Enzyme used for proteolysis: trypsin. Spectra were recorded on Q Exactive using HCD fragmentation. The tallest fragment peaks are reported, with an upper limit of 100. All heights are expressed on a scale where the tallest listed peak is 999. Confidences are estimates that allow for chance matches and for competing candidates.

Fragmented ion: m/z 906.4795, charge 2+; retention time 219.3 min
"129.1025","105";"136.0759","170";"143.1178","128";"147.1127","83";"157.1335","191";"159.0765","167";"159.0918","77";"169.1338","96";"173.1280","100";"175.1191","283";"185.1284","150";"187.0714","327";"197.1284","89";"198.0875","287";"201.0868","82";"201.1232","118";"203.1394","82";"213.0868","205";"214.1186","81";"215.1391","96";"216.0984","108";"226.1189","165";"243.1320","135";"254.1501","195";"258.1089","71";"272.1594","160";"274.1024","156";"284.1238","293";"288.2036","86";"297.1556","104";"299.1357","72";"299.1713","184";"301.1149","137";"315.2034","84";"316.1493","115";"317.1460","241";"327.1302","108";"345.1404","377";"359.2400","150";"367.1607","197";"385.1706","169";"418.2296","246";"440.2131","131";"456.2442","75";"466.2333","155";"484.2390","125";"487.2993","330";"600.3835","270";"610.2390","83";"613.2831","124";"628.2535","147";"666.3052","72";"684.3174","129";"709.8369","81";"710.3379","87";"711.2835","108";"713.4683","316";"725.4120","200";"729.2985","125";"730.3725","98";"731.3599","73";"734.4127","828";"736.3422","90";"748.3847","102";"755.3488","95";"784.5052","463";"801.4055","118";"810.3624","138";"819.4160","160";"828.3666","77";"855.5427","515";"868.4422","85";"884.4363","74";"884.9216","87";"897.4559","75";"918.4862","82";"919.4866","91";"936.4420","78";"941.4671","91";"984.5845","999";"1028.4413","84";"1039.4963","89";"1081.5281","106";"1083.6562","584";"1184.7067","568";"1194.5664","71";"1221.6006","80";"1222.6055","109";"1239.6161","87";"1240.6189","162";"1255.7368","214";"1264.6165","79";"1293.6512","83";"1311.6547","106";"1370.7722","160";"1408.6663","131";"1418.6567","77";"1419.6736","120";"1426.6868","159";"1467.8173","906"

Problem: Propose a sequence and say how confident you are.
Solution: ASGEPDATVEAALIQALR, 0.99

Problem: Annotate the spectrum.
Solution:
y1 175.1191
y2 288.2036
y3 359.2400
y4 487.2993
y5 600.3835
y6 713.4683
y7 784.5052
y8 855.5427
y9 984.5845
y10 1083.6562
y11 1184.7067
y12 1255.7368
y13 1370.7722
y14 1467.8173
y14^2 734.4127
b2 159.0765
b3 216.0984
b4 345.1404
b7 628.2535
b8 729.2985
b9 828.3666
y14-18^2 725.4120
b3-18 198.0875
b4-18 327.1302
b9-18 810.3624
b13-18 1194.5664
a4 317.1460
internal AL-28 157.1335
internal TV-28 173.1280
internal AL 185.1284
internal GE 187.0714
internal EA 201.0868
internal TV 201.1232
internal PD 213.0868
internal ATV-18 254.1501
internal ATV 272.1594
internal SGE 274.1024
internal GEP 284.1238
internal PDAT 385.1706
internal PDATV 484.2390
internal PDATVE 613.2831

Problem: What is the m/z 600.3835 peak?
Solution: The peak at m/z 600.3835 is assigned to y5, which represents the last 5 residues (IQALR), charge 1+.